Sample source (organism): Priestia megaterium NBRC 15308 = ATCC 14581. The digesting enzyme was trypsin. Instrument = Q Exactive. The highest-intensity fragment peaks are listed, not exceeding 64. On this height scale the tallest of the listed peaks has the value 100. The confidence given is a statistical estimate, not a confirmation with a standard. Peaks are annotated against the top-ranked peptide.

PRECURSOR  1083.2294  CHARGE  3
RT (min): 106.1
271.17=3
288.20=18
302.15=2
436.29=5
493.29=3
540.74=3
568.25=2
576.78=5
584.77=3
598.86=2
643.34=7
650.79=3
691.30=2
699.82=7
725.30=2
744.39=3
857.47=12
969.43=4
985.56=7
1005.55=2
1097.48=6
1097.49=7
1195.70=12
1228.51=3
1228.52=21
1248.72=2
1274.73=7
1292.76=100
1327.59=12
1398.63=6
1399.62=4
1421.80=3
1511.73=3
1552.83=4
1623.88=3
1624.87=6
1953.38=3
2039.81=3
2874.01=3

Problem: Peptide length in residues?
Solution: It contains 28 residues.

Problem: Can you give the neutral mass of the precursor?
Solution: 3246.666 Da = 3 × (m/z − 1.00728).

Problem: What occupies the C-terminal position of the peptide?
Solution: The residue is arginine (R).

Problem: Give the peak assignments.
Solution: y2 (288.20), y5 (643.34), y6 (744.39), y7 (857.47), y8 (985.56), y8++ (493.29), y10 (1195.70), y11 (1292.76), y12 (1421.80), y13 (1552.83), y14 (1623.88), b6 (725.30), b8 (969.43), b9 (1097.49), b10 (1228.52), b11 (1327.59), b12 (1398.63), b12++ (699.82), b13 (1511.73), y2-NH3 (271.17), y11-H2O (1274.73), b9-NH3++ (540.74), b12-NH3++ (691.30), internal MVA (302.15), internal PPIK (436.29)

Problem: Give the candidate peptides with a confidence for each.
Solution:
1. DMVQNHMLQMVALLAMEPPIKLTPEEIR 0.99